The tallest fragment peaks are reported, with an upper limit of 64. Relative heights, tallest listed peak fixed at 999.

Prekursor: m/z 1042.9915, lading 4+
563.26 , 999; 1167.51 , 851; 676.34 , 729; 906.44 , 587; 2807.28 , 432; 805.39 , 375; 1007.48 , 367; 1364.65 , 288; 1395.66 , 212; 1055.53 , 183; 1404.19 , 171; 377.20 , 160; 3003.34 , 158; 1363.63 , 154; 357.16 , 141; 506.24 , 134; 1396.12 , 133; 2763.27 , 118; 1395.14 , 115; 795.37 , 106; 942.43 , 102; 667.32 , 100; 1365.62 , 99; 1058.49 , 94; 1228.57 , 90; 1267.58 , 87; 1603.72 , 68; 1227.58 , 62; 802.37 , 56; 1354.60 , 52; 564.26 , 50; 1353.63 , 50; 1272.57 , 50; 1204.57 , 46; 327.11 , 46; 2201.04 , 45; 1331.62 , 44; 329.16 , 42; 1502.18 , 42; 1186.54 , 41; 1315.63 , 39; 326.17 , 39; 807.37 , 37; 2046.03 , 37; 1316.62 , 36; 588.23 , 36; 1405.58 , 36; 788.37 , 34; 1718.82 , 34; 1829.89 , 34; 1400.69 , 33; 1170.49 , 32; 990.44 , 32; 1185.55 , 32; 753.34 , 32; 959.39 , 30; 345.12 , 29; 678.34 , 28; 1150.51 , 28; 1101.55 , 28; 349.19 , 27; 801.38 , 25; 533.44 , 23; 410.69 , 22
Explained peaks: [(377.20, "y3"), (506.24, "y4"), (563.26, "y5"), (676.34, "y6"), (805.39, "y7"), (906.44, "y8"), (1007.48, "y9"), (1167.51, "y10"), (1363.63, "y12"), (667.32, "b6"), (795.37, "b7"), (942.43, "b8"), (1055.53, "b9"), (1227.58, "b11"), (802.37, "b14++"), (1829.89, "b16"), (2201.04, "b19"), (990.44, "y9-NH3"), (2046.03, "b18-H2O"), (1395.14, "b24-NH3++"), (326.17, "internal PID"), (357.16, "internal PVC(+57.02)")]
Assignment: GPIDFHQFIGDSW(+3.99)VILFSHPEDYTPVC(+57.02)TTELGEMAR
Chance of being right: 0.40
Next best: anything else (0.60)

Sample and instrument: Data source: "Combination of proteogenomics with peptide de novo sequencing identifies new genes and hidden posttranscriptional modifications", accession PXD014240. The sample comes from Sordaria macrospora. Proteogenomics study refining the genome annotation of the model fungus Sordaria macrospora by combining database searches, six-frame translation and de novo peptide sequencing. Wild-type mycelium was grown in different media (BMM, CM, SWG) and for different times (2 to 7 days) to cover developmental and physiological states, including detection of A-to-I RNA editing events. Experimental condition: strain: R19027 (wild type); genotype: wild type; genome: PRJNA391581; material: mycelium; time: 7 days; medium: BMM liquid medium; method: trypsin digestion, pH 8. Cleaved with trypsin.